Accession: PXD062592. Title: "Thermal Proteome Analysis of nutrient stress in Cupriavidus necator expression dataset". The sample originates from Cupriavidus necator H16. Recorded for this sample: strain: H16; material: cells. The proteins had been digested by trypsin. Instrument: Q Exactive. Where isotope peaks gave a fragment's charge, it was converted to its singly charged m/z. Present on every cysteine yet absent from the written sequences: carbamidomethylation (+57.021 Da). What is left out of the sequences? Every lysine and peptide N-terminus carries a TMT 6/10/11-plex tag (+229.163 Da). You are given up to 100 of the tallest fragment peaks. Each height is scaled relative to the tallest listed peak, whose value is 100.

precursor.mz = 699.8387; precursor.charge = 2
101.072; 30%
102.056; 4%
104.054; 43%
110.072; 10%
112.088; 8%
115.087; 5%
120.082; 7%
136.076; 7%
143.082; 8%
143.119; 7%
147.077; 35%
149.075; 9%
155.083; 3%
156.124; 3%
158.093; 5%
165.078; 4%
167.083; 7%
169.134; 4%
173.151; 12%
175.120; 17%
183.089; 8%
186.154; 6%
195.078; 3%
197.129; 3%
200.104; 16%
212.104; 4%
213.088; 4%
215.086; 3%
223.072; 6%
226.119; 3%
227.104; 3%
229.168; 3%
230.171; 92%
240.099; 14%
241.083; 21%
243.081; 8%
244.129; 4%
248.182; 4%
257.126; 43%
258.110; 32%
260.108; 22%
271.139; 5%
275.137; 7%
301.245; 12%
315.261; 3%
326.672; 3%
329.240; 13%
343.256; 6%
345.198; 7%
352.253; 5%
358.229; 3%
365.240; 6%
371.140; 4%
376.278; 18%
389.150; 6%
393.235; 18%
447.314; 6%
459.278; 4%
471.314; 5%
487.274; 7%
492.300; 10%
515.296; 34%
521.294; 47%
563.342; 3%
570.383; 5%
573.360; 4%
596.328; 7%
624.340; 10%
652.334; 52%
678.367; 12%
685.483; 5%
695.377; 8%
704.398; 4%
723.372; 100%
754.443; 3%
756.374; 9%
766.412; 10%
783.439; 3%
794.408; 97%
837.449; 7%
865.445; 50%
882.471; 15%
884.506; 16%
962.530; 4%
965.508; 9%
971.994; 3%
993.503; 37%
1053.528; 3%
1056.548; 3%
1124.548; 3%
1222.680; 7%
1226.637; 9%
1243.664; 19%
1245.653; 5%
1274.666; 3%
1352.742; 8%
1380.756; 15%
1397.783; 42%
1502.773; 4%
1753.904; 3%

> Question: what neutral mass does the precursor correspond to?
Multiplying (m/z − 1.00728) by 2 gives a neutral mass of 1397.663 Da.

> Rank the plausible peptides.
YQMAAAQMQQ [99%]

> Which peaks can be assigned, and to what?
ion	m/z
imm. Q	101.072
imm. M	104.054
int(AA-CO)	115.087
imm. Y	136.076
int(AA)	143.082
y1	147.077
int(AQ)	200.104
intact tag	230.171
y2-H2O	257.126
y2-NH3	258.110
int(QM)	260.108
int(AAQ)	271.139
y2	275.137
a1	365.240
y3-NH3	389.150
b1	393.235
b2	521.294
a3	624.340
b3	652.334
a4	695.377
b4	723.372
a5	766.412
b5	794.408
a6	837.449
b6	865.445
a7	965.508
b7	993.503
b8	1124.548